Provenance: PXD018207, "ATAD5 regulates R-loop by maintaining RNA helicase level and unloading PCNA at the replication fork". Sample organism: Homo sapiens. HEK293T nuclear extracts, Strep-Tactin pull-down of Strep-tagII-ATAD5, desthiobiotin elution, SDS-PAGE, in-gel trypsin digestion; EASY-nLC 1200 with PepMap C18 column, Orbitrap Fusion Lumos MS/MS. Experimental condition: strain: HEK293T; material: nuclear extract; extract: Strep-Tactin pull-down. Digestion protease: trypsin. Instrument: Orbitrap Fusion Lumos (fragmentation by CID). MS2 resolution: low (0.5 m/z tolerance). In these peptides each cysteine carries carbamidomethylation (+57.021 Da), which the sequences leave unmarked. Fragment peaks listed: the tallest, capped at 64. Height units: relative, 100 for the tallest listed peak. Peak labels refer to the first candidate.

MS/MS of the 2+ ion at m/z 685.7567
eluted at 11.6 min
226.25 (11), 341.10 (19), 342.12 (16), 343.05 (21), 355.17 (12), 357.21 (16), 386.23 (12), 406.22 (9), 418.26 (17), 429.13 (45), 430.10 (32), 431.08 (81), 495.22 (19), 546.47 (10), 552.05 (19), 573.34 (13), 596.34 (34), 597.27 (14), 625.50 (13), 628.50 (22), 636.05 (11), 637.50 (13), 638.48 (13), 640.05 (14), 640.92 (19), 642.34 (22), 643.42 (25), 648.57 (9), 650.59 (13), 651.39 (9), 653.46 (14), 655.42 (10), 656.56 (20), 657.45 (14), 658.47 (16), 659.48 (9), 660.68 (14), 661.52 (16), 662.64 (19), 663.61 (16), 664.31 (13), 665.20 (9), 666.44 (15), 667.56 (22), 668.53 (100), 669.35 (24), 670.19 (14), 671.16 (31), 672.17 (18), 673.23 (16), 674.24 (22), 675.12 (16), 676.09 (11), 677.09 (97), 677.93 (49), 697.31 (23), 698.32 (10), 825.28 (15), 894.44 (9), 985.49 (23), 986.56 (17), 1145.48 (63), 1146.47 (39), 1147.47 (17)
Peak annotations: 495.22: y3, 596.34: y4, 697.31: y5, 825.28: y6, 985.49: y7, 1145.48: y8, 573.34: y8^2+, 637.50: y9^2+, 226.25: b2, 386.23: b3, 674.24: b5, 677.09: precursor-H2O^2+, 597.27: y4 13C, 698.32: y5 13C, 986.56: y7 13C, 1146.47: y8 13C
Sequence: PQCCQTTCCR (99%)
PTMs: only the fixed ones | Formula: C49H83N19O19S4 | Backbone bonds with an ion: 7 of 9 | Protein match: Keratin-associated protein 4-4 (KRTAP4-4, Q9BYR3) | Neutral mass: 1369.499 Da | Order not shown by the fragments: C8-R10